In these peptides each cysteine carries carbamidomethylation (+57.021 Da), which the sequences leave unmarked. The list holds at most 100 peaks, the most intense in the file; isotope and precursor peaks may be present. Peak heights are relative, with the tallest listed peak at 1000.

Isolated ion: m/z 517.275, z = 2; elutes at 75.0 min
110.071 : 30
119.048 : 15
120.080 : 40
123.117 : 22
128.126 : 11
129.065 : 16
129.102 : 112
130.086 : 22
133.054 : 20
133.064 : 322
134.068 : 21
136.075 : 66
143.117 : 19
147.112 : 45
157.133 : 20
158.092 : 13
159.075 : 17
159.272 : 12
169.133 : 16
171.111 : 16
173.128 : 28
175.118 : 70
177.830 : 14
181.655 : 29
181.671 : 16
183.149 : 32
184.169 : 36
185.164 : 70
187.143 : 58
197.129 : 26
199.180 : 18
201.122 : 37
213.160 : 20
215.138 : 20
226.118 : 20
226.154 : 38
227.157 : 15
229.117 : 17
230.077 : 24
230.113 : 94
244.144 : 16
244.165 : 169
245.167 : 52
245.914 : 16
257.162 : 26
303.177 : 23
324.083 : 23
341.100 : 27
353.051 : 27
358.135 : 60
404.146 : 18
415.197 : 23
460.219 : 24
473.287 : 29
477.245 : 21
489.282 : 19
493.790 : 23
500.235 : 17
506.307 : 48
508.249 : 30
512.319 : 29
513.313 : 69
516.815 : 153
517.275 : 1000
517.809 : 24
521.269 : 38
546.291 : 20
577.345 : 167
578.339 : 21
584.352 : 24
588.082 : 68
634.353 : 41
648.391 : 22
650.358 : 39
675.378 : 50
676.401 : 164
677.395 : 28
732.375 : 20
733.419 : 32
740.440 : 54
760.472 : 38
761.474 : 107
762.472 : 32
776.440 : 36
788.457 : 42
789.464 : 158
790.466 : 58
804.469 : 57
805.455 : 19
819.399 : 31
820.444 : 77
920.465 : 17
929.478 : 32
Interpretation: NDQVAALFR (near certain)
Theoretical neutral mass: 1032.5352 Da; Backbone bonds with an ion: 5 of 8; Protein: Argininosuccinate lyase (argH, P9WPY7); Organism: Mycobacterium tuberculosis; Observed mass: 1032.535 Da; Order not shown by the fragments: N1-D2, A6-F8
Peak labels: 120.080: immonium F | 158.092: y1-NH3 | 175.118: y1 | 230.077: b2 | 358.135: b3 | 489.282: y4-NH3 | 506.307: y4 | 517.275: parent^2+ | 577.345: y5 | 804.469: y7

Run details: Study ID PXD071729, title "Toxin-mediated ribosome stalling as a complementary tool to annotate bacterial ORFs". The analysed material came from Mycobacterium tuberculosis H37Rv. The digesting enzyme was trypsin. Measured on Orbitrap Eclipse.